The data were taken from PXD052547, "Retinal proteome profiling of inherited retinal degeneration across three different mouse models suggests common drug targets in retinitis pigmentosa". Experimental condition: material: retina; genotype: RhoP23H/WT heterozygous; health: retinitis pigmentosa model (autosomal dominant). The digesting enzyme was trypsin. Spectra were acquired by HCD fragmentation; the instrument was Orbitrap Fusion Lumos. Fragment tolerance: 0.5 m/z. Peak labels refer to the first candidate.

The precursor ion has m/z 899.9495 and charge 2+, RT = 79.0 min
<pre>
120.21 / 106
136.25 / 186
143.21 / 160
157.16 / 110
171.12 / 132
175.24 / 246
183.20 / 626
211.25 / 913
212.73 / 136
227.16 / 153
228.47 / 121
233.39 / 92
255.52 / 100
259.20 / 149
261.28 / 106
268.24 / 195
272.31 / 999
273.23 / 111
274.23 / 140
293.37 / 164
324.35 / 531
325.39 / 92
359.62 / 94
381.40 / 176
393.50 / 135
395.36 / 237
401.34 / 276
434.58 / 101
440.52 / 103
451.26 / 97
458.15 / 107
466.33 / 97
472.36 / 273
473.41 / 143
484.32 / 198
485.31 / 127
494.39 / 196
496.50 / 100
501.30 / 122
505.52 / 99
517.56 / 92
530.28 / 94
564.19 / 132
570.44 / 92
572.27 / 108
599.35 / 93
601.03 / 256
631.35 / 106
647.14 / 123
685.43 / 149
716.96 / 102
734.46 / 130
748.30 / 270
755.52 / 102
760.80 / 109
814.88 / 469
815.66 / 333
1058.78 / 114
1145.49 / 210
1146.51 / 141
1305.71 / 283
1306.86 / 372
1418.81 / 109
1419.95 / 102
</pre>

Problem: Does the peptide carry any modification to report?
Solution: Reportable modification: yes; carbamidomethylation on C6.

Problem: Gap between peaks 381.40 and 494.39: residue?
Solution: The observed gap, 112.99, agrees with the residue mass of leucine or isoleucine (L/I), 113.08.

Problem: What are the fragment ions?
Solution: 175.24 y1 +R; 272.31 y2 +P; 401.34 y3 +E; 472.36 y4 +A; 1145.49 y9; 1305.71 y10 +C[Carbamidomethyl]; 1418.81 y11 +L; 814.88 y13^2+ +PL; 171.12 b2 +AV; 268.24 b3 +P; 381.40 b4 +L; 494.39 b5 +L; 157.16 y1-18; 143.21 a2; 120.21 Imm-F; 136.25 Imm-Y; 1146.51 y9 M+1; 1419.95 y11 M+1

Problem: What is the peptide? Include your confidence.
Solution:
- AVPLLC[Carbamidomethyl]SYFFEAEPR (prob. 0.99)

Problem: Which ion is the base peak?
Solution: The peak at m/z 272.31 is assigned to y2, which represents the last 2 residues (PR), charge 1+.

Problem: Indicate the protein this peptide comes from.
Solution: Retinol-binding protein 3 (Rbp3, P49194), residues 790 to 804.

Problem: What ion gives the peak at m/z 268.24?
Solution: m/z 268.24 is identified as b3, representing the first 3 residues (AVP), charge 1+.